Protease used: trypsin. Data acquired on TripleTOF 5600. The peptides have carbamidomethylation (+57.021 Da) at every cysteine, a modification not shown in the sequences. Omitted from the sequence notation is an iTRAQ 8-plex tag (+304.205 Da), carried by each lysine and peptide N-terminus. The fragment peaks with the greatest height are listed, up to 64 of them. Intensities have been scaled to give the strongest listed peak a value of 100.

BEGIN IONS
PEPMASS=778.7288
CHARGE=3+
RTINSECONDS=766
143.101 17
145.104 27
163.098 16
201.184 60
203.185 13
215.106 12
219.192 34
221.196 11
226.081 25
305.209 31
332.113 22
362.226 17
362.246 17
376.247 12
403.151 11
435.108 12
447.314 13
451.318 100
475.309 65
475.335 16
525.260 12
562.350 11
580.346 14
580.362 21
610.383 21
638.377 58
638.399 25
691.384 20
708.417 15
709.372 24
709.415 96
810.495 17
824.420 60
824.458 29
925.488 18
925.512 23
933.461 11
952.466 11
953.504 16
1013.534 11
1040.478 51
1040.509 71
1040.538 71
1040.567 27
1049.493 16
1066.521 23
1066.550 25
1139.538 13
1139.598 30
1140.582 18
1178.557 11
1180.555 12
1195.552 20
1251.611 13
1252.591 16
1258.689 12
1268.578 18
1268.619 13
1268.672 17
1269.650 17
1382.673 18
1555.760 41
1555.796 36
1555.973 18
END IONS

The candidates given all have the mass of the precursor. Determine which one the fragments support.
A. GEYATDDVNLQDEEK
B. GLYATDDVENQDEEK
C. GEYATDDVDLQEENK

It is B, GLYATDDVENQDEEK.

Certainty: 0.99
Labelled peaks: tag ion at 305.209; b1 at 362.226; a2 at 447.314; y1 at 451.318; b2 at 475.309; y6-NH3++ at 525.260; y2-H2O at 562.350; y2 at 580.362; a3 at 610.383; b3 at 638.377; y3-H2O at 691.384; b4 at 709.415; y4 at 824.420; b6 at 925.488; y5 at 952.466; b7 at 1040.509; y6-NH3 at 1049.493; y6 at 1066.521; b8 at 1139.598; y7-NH3 at 1178.557; y7 at 1195.552; b9 at 1268.619; b10 at 1382.673